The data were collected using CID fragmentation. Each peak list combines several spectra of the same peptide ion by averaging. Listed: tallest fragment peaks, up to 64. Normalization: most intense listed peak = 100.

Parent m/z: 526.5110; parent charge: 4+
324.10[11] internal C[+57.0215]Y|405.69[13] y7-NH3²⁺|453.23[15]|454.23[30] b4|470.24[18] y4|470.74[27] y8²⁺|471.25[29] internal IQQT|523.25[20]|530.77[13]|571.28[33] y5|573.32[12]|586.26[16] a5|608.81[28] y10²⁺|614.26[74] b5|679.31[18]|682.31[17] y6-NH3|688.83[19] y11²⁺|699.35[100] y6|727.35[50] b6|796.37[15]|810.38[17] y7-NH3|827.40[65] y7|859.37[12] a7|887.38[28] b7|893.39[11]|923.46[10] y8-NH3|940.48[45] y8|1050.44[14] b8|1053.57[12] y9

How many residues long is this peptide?
Residues: 17.

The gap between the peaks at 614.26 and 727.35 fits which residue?
They sit 113.09 apart, and that matches leucine or isoleucine (L/I) (residue mass 113.08).

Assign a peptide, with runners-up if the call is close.
ARPEC[+57.0215]LC[+57.0215]YIIQQTHTGR 99%